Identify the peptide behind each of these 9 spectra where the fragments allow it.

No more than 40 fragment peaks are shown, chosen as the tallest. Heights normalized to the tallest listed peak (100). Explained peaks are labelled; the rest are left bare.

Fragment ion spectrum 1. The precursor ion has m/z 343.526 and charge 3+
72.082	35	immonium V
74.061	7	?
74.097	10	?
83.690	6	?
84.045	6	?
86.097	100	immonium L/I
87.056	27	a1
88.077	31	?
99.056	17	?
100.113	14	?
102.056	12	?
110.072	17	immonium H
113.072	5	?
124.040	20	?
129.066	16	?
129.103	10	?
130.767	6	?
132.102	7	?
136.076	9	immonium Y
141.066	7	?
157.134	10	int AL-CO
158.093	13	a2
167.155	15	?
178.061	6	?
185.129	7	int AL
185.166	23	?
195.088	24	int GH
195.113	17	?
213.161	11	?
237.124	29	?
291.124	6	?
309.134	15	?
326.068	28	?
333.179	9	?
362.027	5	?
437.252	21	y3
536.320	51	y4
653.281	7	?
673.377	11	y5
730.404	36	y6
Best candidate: NALGHVRYV (confidence 99%)

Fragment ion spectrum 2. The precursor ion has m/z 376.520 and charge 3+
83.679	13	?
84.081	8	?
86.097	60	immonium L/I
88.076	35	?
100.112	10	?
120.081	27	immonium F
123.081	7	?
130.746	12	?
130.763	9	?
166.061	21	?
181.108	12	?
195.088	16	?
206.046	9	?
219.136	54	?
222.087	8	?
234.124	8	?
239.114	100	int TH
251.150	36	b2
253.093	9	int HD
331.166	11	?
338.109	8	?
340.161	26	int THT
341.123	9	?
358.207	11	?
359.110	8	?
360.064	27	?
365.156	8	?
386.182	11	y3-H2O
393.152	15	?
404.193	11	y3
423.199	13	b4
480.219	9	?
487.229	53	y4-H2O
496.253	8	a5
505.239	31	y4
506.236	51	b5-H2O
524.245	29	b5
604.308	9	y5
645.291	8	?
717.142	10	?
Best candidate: IHDGTVTHTF (confidence 99%)

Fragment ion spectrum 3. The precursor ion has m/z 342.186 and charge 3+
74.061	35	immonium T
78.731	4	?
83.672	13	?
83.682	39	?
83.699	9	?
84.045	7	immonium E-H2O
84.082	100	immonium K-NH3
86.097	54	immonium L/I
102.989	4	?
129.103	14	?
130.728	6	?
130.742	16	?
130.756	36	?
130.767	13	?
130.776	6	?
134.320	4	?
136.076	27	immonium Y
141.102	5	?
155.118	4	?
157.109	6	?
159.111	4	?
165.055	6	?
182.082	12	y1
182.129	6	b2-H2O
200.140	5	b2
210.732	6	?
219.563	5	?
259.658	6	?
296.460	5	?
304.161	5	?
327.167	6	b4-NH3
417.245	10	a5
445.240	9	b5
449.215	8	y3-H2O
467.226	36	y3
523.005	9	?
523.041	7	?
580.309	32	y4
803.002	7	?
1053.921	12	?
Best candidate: KASGTLREY (confidence 99%)

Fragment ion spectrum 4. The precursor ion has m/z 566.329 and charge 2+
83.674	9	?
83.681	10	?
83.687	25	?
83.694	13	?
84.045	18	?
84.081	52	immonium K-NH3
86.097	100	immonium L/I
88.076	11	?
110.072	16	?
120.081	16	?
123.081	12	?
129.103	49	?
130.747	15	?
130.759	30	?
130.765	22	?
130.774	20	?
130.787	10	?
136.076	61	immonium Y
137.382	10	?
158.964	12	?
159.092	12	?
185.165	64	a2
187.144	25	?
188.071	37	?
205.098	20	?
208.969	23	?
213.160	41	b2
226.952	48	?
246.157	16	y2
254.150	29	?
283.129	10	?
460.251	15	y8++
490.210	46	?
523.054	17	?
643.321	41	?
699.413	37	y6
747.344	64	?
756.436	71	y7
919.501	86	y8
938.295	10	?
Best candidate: VLYGPKIDRA (confidence 90%)

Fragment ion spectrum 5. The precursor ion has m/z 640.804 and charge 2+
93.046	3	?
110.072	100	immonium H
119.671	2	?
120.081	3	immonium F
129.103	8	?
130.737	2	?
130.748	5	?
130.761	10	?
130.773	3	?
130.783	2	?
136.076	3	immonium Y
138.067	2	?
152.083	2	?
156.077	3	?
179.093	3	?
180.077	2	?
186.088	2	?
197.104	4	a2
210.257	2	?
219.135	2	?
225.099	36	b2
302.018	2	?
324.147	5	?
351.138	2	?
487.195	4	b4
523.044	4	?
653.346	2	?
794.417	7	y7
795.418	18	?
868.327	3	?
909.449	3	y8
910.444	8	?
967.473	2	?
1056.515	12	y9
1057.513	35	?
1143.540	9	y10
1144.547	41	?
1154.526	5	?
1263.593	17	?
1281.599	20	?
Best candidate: HSFDAAQSRVY (confidence 90%)

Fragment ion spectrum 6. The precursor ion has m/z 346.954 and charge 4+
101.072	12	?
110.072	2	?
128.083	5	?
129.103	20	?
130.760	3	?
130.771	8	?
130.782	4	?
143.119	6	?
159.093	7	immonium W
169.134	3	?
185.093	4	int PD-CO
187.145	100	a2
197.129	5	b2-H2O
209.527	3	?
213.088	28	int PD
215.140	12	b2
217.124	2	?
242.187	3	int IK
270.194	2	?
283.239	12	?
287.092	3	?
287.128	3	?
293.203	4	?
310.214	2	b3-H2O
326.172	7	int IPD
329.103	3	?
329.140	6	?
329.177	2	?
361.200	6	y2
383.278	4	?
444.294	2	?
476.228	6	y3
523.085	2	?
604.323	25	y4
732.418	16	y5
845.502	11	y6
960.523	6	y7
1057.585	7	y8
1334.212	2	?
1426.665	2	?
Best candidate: ITIPDIKKDRW (confidence 99%)

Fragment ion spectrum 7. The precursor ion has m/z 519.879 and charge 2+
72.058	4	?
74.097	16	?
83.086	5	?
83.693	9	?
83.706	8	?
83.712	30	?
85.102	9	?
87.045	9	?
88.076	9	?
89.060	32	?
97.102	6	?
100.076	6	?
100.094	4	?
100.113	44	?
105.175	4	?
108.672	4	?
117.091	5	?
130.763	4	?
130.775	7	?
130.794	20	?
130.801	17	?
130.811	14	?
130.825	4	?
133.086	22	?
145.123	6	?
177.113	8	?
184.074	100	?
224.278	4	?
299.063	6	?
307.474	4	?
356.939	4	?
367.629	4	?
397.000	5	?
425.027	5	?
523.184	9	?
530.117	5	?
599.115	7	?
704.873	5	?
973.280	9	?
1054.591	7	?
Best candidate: VRVLKVVKV-[Amidated] (confidence 60%)

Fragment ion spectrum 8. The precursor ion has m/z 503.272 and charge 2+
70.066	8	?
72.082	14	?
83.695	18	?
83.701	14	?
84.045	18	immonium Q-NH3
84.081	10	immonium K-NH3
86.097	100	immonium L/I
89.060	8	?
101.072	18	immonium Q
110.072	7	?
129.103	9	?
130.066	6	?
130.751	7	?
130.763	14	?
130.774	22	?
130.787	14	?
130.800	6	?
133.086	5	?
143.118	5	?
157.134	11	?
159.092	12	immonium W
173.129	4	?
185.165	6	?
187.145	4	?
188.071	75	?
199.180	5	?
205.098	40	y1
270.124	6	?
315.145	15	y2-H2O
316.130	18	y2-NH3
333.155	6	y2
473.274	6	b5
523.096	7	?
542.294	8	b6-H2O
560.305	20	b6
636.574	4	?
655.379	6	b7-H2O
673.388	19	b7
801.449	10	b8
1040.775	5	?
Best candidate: KGSSISIQW (confidence 99%)

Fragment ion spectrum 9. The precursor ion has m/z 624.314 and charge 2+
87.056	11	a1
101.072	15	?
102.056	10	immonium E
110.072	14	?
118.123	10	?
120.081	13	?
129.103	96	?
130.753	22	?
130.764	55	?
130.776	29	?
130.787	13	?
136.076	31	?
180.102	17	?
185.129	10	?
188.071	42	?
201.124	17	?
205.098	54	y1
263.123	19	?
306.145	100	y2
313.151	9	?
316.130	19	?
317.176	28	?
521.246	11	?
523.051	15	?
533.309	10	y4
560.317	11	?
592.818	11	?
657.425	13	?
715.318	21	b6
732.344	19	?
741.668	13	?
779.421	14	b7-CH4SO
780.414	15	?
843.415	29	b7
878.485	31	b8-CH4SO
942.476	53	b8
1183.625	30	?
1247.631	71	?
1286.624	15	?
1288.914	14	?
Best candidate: NARM[Oxidation]PEKVTW (confidence 90%)

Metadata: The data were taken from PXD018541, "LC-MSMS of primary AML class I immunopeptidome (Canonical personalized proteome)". The sample analysed here came from Homo sapiens. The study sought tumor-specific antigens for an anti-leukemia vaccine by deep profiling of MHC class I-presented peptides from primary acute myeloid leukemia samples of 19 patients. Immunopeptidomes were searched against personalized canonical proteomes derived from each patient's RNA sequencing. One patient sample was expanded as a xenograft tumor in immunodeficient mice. About 98 million thawed leukemic blasts were snap-frozen. MHC class I peptides were immunopurified and analysed by label-free LC-MS/MS on a Q Exactive HF, mostly in two technical replicates per sample. Undigested sample; no protease applied. Measurements were performed with Q Exactive HF as the instrument.